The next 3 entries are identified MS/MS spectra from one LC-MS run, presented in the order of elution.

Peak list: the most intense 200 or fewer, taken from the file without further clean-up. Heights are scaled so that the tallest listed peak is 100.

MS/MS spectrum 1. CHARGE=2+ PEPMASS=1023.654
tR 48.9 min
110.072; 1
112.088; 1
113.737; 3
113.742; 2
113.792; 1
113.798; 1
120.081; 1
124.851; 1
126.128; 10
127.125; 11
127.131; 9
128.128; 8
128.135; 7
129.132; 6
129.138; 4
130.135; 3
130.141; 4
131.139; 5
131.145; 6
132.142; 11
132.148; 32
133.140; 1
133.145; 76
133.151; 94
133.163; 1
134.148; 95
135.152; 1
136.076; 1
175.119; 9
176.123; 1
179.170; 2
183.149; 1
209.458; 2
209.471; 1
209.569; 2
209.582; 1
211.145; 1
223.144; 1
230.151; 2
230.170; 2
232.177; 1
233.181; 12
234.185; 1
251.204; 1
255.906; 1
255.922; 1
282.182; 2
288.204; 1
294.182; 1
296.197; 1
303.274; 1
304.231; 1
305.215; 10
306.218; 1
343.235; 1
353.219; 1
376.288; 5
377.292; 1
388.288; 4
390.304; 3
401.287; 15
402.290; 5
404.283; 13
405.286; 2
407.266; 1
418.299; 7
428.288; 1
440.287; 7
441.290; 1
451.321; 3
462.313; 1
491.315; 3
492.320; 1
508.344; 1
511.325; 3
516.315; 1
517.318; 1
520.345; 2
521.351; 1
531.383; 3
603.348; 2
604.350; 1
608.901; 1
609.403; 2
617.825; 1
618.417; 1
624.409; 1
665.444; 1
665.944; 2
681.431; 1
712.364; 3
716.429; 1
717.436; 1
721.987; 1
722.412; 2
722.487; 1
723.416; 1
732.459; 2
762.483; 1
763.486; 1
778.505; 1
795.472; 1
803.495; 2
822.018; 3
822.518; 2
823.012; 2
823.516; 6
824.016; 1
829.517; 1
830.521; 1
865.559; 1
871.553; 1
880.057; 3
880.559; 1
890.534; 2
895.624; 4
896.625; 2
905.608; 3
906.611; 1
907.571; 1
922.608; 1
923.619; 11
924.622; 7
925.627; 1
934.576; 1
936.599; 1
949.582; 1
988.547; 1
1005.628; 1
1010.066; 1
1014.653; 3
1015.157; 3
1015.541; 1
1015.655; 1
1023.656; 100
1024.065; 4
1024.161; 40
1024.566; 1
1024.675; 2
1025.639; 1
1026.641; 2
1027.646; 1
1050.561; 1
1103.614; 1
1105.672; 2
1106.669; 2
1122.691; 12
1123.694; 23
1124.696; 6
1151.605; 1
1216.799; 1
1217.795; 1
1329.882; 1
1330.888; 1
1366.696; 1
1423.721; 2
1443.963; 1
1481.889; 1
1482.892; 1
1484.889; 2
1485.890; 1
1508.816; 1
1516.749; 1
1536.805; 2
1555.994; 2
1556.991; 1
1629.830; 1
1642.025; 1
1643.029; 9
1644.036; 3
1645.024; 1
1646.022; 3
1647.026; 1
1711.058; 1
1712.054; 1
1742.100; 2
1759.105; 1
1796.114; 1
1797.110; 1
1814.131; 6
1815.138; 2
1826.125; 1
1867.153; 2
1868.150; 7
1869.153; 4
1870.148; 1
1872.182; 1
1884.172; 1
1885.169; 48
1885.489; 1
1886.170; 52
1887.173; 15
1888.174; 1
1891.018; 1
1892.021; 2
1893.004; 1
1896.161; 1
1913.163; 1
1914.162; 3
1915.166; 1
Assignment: [TMTpro]-VSK[TMTpro]PPVIISDLIR selected as M+1 - confident
Calculated monoisotopic mass: 2044.2905 Da
Share of listed intensity explained: 55%
Protein: Nitric oxide synthase 1 (NOS1, P29475)
Observed mass: 2045.293 Da (M+1 peak)
Residues whose order the peaks leave open: P5-V6
Fragment matches:
| m/z | ion |
|---|---|
| 175.12 | y1 |
| 288.20 | y2 |
| 401.29 | y3 |
| 516.32 | y4 |
| 603.35 | y5 |
| 716.43 | y6 |
| 829.52 | y7 |
| 1025.64 | y9 |
| 1122.69 | y10 |
| 1642.03 | y12 |
| 404.28 | b1 |
| 491.32 | b2 |
| 923.62 | b3 |
| 1216.80 | b6 |
| 608.90 | b6^2 |
| 1329.88 | b7 |
| 665.44 | b7^2 |
| 721.99 | b8^2 |
| 1105.67 | y10-NH3 |
| 905.61 | b3-H2O |
| 376.29 | a1 |
| 895.62 | a3 |
| 294.18 | internal PPV |
| 407.27 | internal PPVI |
| 112.09 | R-NH3 immonium |
| 305.22 | tag ion |
| 126.13 | reporter |
| 127.13 | reporter |
| 127.13 | reporter |
| 128.13 | reporter |
| 128.14 | reporter |
| 129.13 | reporter |
| 129.14 | reporter |
| 130.14 | reporter |
| 130.14 | reporter |
| 131.14 | reporter |
| 131.15 | reporter |
| 132.14 | reporter |
| 132.15 | reporter |
| 133.14 | reporter |
| 133.15 | reporter |
| 133.15 | reporter |
| 134.15 | reporter |
| 135.15 | reporter |
| 176.12 | y1 M+1 |
| 306.22 | tag ion M+1 |
| 377.29 | a1 M+1 |
| 402.29 | y3 M+1 |
| 405.29 | b1 M+1 |
| 492.32 | b2 M+1 |
| 517.32 | y4 M+1 |
| 604.35 | y5 M+1 |
| 609.40 | b6^2 M+1 |
| 665.94 | b7^2 M+1 |
| 717.44 | y6 M+1 |
| 722.49 | b8^2 M+1 |
| 830.52 | y7 M+1 |
| 896.63 | a3 M+1 |
| 906.61 | b3-H2O M+1 |
| 924.62 | b3 M+1 |
| 925.63 | b3 M+2 |
| 1026.64 | y9 M+1 |
| 1027.65 | y9 M+2 |
| 1106.67 | y10-NH3 M+1 |
| 1123.69 | y10 M+1 |
| 1124.70 | y10 M+2 |
| 1217.80 | b6 M+1 |
| 1330.89 | b7 M+1 |
| 1643.03 | y12 M+1 |
| 1644.04 | y12 M+2 |

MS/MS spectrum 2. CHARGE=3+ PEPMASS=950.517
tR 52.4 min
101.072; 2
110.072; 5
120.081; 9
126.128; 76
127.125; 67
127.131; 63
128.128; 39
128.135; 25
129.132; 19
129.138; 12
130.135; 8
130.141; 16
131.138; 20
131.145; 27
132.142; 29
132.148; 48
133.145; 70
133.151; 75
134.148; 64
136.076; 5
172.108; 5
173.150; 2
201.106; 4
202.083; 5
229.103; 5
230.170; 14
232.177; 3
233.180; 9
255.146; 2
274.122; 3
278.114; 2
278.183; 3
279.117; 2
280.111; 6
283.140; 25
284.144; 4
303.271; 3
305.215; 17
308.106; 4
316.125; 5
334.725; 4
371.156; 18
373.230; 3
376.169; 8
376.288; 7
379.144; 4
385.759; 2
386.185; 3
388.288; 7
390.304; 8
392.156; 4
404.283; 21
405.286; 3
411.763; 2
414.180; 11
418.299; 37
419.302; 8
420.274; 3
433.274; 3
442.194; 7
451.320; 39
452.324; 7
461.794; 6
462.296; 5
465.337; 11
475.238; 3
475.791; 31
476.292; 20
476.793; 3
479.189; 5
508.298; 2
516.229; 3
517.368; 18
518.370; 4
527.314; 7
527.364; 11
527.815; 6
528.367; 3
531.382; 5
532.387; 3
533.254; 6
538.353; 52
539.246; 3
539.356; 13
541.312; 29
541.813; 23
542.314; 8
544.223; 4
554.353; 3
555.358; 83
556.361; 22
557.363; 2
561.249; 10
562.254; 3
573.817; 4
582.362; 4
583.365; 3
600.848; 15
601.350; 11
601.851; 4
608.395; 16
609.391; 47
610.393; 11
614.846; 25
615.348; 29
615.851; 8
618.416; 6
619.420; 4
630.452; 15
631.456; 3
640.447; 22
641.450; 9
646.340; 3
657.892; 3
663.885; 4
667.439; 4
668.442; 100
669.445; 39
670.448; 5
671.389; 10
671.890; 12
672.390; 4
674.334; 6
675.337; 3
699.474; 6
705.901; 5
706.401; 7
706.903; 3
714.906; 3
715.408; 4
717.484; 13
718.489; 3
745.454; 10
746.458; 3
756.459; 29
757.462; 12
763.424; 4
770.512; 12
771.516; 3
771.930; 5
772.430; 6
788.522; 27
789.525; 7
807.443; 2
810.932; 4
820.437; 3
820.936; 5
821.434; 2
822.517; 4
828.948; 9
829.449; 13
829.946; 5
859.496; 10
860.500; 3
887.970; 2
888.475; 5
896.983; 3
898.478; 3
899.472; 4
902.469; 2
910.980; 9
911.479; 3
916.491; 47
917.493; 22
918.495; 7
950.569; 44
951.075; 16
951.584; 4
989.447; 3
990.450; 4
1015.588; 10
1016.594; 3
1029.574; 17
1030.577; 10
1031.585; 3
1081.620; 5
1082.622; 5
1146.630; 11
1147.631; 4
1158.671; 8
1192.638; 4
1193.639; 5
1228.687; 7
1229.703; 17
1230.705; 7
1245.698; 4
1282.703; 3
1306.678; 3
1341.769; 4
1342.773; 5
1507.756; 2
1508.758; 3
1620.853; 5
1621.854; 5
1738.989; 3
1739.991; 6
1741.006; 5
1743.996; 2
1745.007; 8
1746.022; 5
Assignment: [TMTpro]-LHIPGQMFISNNYIC[Carbamidomethyl]FASK[TMTpro] selected as M+1 - confident
Calculated monoisotopic mass: 2847.5061 Da
Share of listed intensity explained: 75%
Protein: TBC1 domain family member 9B (TBC1D9B, Q66K14)
Observed mass: 2848.529 Da (M+1 peak)
Residues whose order the peaks leave open: P4-G5
Fragment matches:
| m/z | ion |
|---|---|
| 451.32 | y1 |
| 538.35 | y2 |
| 609.39 | y3 |
| 756.46 | y4 |
| 916.49 | y5 |
| 1029.57 | y6 |
| 1192.64 | y7 |
| 1306.68 | y8 |
| 1507.76 | y10 |
| 1620.85 | y11 |
| 418.30 | b1 |
| 555.36 | b2 |
| 278.18 | b2^2 |
| 668.44 | b3 |
| 334.73 | b3^2 |
| 822.52 | b5 |
| 411.76 | b5^2 |
| 475.79 | b6^2 |
| 1081.62 | b7 |
| 541.31 | b7^2 |
| 1228.69 | b8 |
| 614.85 | b8^2 |
| 1341.77 | b9 |
| 671.39 | b9^2 |
| 714.91 | b10^2 |
| 771.93 | b11^2 |
| 828.95 | b12^2 |
| 898.48 | y5-H2O |
| 705.90 | b10-H2O^2 |
| 820.44 | b12-NH3^2 |
| 390.30 | a1 |
| 527.36 | a2 |
| 640.45 | a3 |
| 202.08 | internal SN |
| 274.12 | internal IC[Carbamidomethyl] |
| 278.11 | internal NY |
| 279.12 | internal MF |
| 280.11 | internal C[Carbamidomethyl]F-CO |
| 283.14 | internal PGQ |
| 308.11 | internal C[Carbamidomethyl]F |
| 316.13 | internal SNN |
| 379.14 | internal C[Carbamidomethyl]FA |
| 392.16 | internal NNY |
| 414.18 | internal PGQM |
| 479.19 | internal SNNY |
| 561.25 | internal PGQMF |
| 674.33 | internal PGQMFI |
| 101.07 | Q immonium |
| 110.07 | H immonium |
| 120.08 | F immonium |
| 136.08 | Y immonium |
| 305.22 | tag ion |
| 126.13 | reporter |
| 127.13 | reporter |
| 127.13 | reporter |
| 128.13 | reporter |
| 128.14 | reporter |
| 129.13 | reporter |
| 129.14 | reporter |
| 130.14 | reporter |
| 130.14 | reporter |
| 131.14 | reporter |
| 131.15 | reporter |
| 132.14 | reporter |
| 132.15 | reporter |
| 133.15 | reporter |
| 133.15 | reporter |
| 134.15 | reporter |
| 284.14 | internal PGQ M+1 |
| 419.30 | b1 M+1 |
| 452.32 | y1 M+1 |
| 476.29 | b6^2 M+1 |
| 476.79 | b6^2 M+2 |
| 528.37 | a2 M+1 |
| 539.36 | y2 M+1 |
| 541.81 | b7^2 M+1 |
| 542.31 | b7^2 M+2 |
| 556.36 | b2 M+1 |
| 557.36 | b2 M+2 |
| 562.25 | internal PGQMF M+1 |
| 610.39 | y3 M+1 |
| 615.35 | b8^2 M+1 |
| 615.85 | b8^2 M+2 |
| 641.45 | a3 M+1 |
| 669.45 | b3 M+1 |
| 670.45 | b3 M+2 |
| 671.89 | b9^2 M+1 |
| 672.39 | b9^2 M+2 |
| 675.34 | internal PGQMFI M+1 |
| 706.40 | b10-H2O^2 M+1 |
| 706.90 | b10-H2O^2 M+2 |
| 715.41 | b10^2 M+1 |
| 757.46 | y4 M+1 |
| 772.43 | b11^2 M+1 |
| 820.94 | b12-NH3^2 M+1 |
| 821.43 | b12-NH3^2 M+2 |
| 829.45 | b12^2 M+1 |
| 829.95 | b12^2 M+2 |
| 917.49 | y5 M+1 |
| 918.50 | y5 M+2 |
| 1030.58 | y6 M+1 |
| 1031.59 | y6 M+2 |
| 1082.62 | b7 M+1 |
| 1193.64 | y7 M+1 |
| 1342.77 | b9 M+1 |
| 1508.76 | y10 M+1 |
| 1621.85 | y11 M+1 |

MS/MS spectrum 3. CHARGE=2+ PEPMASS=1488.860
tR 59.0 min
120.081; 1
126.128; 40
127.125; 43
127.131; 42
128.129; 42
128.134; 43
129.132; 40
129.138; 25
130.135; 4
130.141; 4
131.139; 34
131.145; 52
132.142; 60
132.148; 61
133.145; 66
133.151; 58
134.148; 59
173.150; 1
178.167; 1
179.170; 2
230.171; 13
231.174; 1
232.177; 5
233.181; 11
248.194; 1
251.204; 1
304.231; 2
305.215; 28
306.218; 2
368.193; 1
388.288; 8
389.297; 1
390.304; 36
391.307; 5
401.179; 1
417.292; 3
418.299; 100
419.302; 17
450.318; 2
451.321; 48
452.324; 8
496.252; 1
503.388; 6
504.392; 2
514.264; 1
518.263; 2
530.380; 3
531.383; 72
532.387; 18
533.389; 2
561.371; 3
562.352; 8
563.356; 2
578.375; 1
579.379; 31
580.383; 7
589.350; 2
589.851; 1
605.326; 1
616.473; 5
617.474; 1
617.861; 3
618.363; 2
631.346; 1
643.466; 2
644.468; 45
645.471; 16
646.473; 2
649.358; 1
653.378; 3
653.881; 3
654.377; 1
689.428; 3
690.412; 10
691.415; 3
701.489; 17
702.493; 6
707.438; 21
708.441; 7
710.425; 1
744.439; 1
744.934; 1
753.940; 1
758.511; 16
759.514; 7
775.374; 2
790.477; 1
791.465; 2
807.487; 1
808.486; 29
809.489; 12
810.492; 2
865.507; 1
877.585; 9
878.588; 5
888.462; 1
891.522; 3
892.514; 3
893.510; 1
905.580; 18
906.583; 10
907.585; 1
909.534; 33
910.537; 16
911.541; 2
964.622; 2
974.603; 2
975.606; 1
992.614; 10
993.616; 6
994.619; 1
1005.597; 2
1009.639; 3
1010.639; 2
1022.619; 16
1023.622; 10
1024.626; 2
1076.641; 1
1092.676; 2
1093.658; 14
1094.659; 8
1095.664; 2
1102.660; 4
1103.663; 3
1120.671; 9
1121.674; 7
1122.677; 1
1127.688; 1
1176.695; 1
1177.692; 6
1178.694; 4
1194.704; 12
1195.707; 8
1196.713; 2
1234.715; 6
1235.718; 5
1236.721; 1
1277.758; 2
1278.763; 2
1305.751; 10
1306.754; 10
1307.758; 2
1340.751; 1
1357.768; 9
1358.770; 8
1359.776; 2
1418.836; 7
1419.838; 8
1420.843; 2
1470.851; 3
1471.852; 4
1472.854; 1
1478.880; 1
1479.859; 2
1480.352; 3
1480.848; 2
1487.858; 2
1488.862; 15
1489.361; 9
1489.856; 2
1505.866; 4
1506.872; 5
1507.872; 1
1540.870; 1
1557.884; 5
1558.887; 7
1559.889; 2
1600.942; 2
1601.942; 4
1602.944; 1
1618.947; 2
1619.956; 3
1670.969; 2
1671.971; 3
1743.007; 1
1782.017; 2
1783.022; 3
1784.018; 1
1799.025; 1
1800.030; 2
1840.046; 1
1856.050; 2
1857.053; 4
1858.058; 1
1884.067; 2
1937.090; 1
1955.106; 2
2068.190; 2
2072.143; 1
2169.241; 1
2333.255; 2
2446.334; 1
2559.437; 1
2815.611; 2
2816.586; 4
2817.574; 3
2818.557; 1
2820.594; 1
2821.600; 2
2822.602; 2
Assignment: [TMTpro]-IILGGFSQGGALSLYTALTTQQK[TMTpro] selected as M+1 - probable
Calculated monoisotopic mass: 2974.6989 Da
Share of listed intensity explained: 91%
Protein: Acyl-protein thioesterase 1 (LYPLA1, O75608)
Observed mass: 2975.705 Da (M+1 peak)
Residues whose order the peaks leave open: none
Fragment matches:
| m/z | ion |
|---|---|
| 451.32 | y1 |
| 579.38 | y2 |
| 707.44 | y3 |
| 808.49 | y4 |
| 909.53 | y5 |
| 1022.62 | y6 |
| 1093.66 | y7 |
| 1194.70 | y8 |
| 1357.77 | y9 |
| 1470.85 | y10 |
| 1557.88 | y11 |
| 1670.97 | y12 |
| 1799.03 | y14 |
| 1856.05 | y15 |
| 418.30 | b1 |
| 531.38 | b2 |
| 644.47 | b3 |
| 701.49 | b4 |
| 758.51 | b5 |
| 905.58 | b6 |
| 992.61 | b7 |
| 1120.67 | b8 |
| 1177.69 | b9 |
| 1234.72 | b10 |
| 1305.75 | b11 |
| 1418.84 | b12 |
| 1505.87 | b13 |
| 1618.95 | b14 |
| 1782.02 | b15 |
| 561.37 | y2-H2O |
| 562.35 | y2-NH3 |
| 689.43 | y3-H2O |
| 690.41 | y3-NH3 |
| 790.48 | y4-H2O |
| 791.47 | y4-NH3 |
| 891.52 | y5-H2O |
| 892.51 | y5-NH3 |
| 1005.60 | y6-NH3 |
| 1176.70 | y8-H2O |
| 1340.75 | y9-NH3 |
| 1540.87 | y11-NH3 |
| 974.60 | b7-H2O |
| 1102.66 | b8-H2O |
| 1600.94 | b14-H2O |
| 1937.09 | b17-NH3 |
| 390.30 | a1 |
| 503.39 | a2 |
| 616.47 | a3 |
| 877.59 | a6 |
| 964.62 | a7 |
| 1092.68 | a8 |
| 1277.76 | a11 |
| 1479.86 | p-NH3^2 |
| 120.08 | F immonium |
| 305.22 | tag ion |
| 126.13 | reporter |
| 127.13 | reporter |
| 127.13 | reporter |
| 128.13 | reporter |
| 128.13 | reporter |
| 129.13 | reporter |
| 129.14 | reporter |
| 130.14 | reporter |
| 130.14 | reporter |
| 131.14 | reporter |
| 131.15 | reporter |
| 132.14 | reporter |
| 132.15 | reporter |
| 133.15 | reporter |
| 133.15 | reporter |
| 134.15 | reporter |
| 306.22 | tag ion M+1 |
| 391.31 | a1 M+1 |
| 419.30 | b1 M+1 |
| 452.32 | y1 M+1 |
| 504.39 | a2 M+1 |
| 532.39 | b2 M+1 |
| 533.39 | b2 M+2 |
| 563.36 | y2-NH3 M+1 |
| 580.38 | y2 M+1 |
| 617.47 | a3 M+1 |
| 645.47 | b3 M+1 |
| 646.47 | b3 M+2 |
| 691.42 | y3-NH3 M+1 |
| 702.49 | b4 M+1 |
| 708.44 | y3 M+1 |
| 759.51 | b5 M+1 |
| 809.49 | y4 M+1 |
| 810.49 | y4 M+2 |
| 878.59 | a6 M+1 |
| 893.51 | y5-NH3 M+1 |
| 906.58 | b6 M+1 |
| 907.59 | b6 M+2 |
| 910.54 | y5 M+1 |
| 911.54 | y5 M+2 |
| 975.61 | b7-H2O M+1 |
| 993.62 | b7 M+1 |
| 994.62 | b7 M+2 |
| 1023.62 | y6 M+1 |
| 1024.63 | y6 M+2 |
| 1094.66 | y7 M+1 |
| 1095.66 | y7 M+2 |
| 1103.66 | b8-H2O M+1 |
| 1121.67 | b8 M+1 |
| 1122.68 | b8 M+2 |
| 1178.69 | b9 M+1 |
| 1195.71 | y8 M+1 |
| 1196.71 | y8 M+2 |
| 1235.72 | b10 M+1 |
| 1236.72 | b10 M+2 |
| 1278.76 | a11 M+1 |
| 1306.75 | b11 M+1 |
| 1307.76 | b11 M+2 |
| 1358.77 | y9 M+1 |
| 1359.78 | y9 M+2 |
| 1419.84 | b12 M+1 |
| 1420.84 | b12 M+2 |
| 1471.85 | y10 M+1 |
| 1472.85 | y10 M+2 |
| 1480.35 | p-NH3^2 M+1 |
| 1480.85 | p-NH3^2 M+2 |
| 1506.87 | b13 M+1 |
| 1507.87 | b13 M+2 |
| 1558.89 | y11 M+1 |
| 1559.89 | y11 M+2 |
| 1601.94 | b14-H2O M+1 |
| 1602.94 | b14-H2O M+2 |
| 1619.96 | b14 M+1 |
| 1671.97 | y12 M+1 |
| 1783.02 | b15 M+1 |
| 1784.02 | b15 M+2 |
| 1800.03 | y14 M+1 |
| 1857.05 | y15 M+1 |
| 1858.06 | y15 M+2 |

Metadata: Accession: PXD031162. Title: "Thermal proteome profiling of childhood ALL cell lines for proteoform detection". The sample was taken from Homo sapiens. Sample details: material: cells; health: childhood B cell precursor acute lymphoblastic leukemia; extract: soluble protein after heat treatment; fraction: 56. Proteins were cut into peptides with trypsin. For these measurements the instrument was Q Exactive HF and fragmentation was done by HCD.